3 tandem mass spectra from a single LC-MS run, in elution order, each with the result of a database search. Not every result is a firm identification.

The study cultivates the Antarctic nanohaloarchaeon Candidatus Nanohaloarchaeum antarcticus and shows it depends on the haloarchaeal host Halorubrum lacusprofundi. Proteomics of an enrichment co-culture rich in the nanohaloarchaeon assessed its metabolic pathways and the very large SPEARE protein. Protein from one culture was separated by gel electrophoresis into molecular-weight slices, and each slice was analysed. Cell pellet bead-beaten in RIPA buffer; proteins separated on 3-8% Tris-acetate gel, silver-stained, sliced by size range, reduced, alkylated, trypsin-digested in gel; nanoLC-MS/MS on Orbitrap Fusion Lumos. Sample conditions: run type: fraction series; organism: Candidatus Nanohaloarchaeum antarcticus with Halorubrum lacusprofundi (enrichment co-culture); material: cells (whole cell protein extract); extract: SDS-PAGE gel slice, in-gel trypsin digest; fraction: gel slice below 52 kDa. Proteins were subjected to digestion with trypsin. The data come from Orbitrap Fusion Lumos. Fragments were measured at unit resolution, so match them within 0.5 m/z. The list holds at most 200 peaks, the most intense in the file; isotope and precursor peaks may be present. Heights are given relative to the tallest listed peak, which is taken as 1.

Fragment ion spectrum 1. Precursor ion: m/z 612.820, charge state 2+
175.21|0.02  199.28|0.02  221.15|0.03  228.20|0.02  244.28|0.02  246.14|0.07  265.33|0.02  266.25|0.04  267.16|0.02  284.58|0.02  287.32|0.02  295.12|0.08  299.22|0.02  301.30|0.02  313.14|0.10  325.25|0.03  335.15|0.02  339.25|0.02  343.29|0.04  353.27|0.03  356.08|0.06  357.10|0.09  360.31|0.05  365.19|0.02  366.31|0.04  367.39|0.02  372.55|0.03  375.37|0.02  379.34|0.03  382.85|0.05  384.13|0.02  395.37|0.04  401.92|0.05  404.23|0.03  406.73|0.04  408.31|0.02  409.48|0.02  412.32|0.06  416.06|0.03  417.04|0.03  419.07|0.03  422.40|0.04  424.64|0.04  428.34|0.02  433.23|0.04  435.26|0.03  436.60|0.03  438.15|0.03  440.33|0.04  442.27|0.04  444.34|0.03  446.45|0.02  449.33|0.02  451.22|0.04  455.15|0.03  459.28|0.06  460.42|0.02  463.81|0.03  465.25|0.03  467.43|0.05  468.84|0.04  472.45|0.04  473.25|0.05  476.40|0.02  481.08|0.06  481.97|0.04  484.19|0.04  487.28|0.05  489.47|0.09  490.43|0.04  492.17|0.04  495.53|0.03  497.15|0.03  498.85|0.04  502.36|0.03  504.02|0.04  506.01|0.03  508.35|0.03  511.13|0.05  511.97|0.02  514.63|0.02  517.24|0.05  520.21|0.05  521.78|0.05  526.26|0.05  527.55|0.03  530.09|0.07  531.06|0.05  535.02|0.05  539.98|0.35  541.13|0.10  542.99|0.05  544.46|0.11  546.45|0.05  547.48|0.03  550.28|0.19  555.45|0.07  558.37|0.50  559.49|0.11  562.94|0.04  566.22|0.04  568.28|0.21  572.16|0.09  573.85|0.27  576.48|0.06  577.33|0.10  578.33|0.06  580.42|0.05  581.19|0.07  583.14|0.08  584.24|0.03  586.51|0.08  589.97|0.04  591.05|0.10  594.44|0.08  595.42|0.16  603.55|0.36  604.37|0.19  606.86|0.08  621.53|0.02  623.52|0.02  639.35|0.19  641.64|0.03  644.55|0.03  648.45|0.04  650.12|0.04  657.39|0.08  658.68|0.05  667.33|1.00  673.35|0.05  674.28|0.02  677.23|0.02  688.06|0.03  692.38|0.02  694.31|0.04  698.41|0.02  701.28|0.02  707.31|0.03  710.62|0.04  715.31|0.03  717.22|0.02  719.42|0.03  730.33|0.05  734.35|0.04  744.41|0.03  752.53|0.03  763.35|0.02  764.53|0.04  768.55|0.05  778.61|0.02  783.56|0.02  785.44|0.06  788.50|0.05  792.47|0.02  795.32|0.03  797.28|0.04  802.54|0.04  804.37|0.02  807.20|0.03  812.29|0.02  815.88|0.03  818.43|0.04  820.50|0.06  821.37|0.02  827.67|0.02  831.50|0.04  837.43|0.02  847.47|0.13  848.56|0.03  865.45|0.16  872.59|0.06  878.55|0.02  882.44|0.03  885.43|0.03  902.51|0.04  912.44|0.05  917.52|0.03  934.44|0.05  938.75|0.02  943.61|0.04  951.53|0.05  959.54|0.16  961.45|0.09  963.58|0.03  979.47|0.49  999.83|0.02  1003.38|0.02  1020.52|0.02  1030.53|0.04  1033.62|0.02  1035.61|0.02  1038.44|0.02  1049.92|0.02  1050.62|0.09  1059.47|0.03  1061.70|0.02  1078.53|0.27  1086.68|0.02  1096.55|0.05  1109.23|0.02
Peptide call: [+57.0215]-HASSQVPTNVK - low; or H[+57.0215]ASSQVPTNVK - very low
Peaks accounted for (top candidate): 246.14 (y_2); 360.31 (y_3); 558.37 (y_5); 657.39 (y_6); 785.44 (y_7); 959.54 (y_9); 1030.53 (y_10); 353.27 (b_3); 568.28 (b_5); 667.33 (b_6); 865.45 (b_8); 979.47 (b_9); 1078.53 (b_10); 539.98 (b_10²⁺); 335.15 (b_3-H2O); 550.28 (b_5-H2O); 847.47 (b_8-H2O); 961.45 (b_9-H2O); 639.35 (a_6 or y_6-H2O); 603.55 (precursor-H2O²⁺); 559.49 (y_5 iso1); 848.56 (b_8-H2O iso1)

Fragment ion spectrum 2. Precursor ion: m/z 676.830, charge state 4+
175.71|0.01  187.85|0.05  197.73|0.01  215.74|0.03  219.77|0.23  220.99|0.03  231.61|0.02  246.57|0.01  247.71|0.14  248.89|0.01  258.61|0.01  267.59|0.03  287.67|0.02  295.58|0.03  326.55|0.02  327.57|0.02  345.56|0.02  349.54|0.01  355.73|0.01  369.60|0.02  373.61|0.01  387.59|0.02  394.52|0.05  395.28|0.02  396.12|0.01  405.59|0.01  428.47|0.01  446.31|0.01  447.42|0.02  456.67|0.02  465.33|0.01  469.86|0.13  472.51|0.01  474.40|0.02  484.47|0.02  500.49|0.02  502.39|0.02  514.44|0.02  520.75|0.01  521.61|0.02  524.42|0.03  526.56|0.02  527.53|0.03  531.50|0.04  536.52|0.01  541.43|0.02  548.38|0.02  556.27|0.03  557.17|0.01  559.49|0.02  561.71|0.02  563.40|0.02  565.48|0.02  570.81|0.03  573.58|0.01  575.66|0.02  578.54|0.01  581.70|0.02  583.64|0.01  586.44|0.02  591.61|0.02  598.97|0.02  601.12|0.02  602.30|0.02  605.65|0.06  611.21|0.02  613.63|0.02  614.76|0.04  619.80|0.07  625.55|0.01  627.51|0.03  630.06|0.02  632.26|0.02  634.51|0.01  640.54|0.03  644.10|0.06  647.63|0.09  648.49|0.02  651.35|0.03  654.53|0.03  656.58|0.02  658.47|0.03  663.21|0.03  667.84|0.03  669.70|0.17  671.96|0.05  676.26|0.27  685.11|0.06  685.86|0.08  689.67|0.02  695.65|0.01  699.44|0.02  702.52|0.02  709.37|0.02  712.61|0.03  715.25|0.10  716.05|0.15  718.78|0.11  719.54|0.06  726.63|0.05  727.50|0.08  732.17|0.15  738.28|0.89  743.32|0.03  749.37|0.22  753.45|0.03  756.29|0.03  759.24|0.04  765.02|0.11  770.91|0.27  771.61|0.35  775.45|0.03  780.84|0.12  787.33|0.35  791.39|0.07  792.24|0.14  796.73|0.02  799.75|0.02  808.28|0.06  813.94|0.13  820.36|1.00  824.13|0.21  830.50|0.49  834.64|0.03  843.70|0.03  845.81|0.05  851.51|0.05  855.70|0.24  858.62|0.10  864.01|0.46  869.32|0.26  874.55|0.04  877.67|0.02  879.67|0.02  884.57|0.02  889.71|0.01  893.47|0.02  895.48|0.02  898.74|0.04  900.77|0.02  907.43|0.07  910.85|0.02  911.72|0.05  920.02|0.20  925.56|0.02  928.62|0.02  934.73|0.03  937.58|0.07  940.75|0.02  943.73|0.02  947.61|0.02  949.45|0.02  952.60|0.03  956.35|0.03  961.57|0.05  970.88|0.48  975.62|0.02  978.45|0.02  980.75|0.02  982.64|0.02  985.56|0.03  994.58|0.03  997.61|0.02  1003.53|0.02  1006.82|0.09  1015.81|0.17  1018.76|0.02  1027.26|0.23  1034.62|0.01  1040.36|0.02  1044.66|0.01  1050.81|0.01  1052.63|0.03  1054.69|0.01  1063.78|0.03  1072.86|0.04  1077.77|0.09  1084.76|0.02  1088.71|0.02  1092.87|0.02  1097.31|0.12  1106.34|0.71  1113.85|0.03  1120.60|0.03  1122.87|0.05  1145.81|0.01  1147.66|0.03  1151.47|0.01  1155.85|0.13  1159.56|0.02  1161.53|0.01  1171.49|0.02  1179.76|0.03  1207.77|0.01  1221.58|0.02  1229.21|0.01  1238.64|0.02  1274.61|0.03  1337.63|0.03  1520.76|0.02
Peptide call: VFFVGTLTEKEDVGEDAEYWRGR as its M+1 isotope - medium
Peaks accounted for: 937.58 (y_7); 1052.63 (y_8); 1337.63 (y_11); 669.70 (y_11²⁺); 791.39 (y_13²⁺); 855.70 (y_14²⁺); 970.88 (y_16²⁺); 647.63 (y_16³⁺); 1027.26 (y_17²⁺); 1077.77 (y_18²⁺); 1106.34 (y_19²⁺); 1155.85 (y_20²⁺); 770.91 (y_20³⁺); 651.35 (b_6); 994.58 (b_9); 813.94 (y_21-H2O³⁺)

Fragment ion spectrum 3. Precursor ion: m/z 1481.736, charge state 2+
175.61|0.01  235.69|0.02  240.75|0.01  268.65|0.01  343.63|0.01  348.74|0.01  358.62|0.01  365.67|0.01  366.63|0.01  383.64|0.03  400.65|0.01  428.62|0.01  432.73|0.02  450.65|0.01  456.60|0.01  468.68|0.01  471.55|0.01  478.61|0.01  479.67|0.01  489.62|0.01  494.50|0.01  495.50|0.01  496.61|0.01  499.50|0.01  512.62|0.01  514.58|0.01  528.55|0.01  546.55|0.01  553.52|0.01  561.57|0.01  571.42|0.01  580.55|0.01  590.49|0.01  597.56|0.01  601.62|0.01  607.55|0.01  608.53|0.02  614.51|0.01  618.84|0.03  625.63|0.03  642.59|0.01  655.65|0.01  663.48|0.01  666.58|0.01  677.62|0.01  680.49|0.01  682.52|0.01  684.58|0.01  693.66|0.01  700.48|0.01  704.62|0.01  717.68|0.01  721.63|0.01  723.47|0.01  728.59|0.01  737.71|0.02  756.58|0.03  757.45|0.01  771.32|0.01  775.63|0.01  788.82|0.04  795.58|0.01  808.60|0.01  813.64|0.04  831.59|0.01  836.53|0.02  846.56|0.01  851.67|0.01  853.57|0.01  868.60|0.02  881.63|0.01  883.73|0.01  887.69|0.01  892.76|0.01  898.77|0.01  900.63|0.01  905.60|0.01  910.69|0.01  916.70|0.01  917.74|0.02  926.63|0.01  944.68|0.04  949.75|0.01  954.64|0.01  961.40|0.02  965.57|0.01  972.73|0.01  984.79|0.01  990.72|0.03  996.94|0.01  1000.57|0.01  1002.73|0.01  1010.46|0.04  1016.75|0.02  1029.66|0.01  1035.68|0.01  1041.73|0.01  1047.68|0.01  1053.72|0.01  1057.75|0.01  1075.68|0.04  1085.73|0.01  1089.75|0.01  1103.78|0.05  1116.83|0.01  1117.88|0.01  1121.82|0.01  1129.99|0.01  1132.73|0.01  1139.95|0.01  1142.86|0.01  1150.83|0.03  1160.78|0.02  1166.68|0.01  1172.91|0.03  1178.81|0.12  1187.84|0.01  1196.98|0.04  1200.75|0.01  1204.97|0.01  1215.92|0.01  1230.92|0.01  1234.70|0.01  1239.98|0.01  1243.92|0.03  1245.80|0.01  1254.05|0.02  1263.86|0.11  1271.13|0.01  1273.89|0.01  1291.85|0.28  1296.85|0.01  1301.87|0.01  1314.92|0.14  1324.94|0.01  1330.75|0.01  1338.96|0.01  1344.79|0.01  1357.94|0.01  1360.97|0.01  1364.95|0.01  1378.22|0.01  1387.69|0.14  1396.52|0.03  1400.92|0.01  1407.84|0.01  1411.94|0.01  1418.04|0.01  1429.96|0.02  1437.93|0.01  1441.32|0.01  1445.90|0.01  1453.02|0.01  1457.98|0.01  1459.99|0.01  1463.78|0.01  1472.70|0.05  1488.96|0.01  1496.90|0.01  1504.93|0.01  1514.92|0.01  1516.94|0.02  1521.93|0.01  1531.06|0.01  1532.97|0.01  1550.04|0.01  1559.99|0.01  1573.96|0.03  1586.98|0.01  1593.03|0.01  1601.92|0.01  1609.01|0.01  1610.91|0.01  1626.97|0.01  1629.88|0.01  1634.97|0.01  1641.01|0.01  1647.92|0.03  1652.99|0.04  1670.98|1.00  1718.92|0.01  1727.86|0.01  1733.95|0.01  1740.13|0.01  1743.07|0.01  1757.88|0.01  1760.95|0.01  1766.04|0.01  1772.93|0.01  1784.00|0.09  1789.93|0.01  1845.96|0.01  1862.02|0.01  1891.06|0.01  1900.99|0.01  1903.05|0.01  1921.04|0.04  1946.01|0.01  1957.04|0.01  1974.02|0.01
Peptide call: GMPGIDLEMPHIPGSDAAGVVEAVGEGVTR as its M+1 isotope - fairly high
Peaks accounted for: 788.82 (y_8); 917.74 (y_9); 1016.75 (y_10); 1172.91 (y_12); 1243.92 (y_13); 1314.92 (y_14); 1573.96 (y_17); 1670.98 (y_18); 1784.00 (y_19); 1921.04 (y_20); 1387.69 (y_28²⁺); 813.64 (b_8); 944.68 (b_9); 1178.81 (b_11); 1291.85 (b_12); 1647.92 (b_16); 1652.99 (y_18-H2O); 1150.83 (a_11); 1263.86 (a_12); 1472.70 (precursor-H2O²⁺)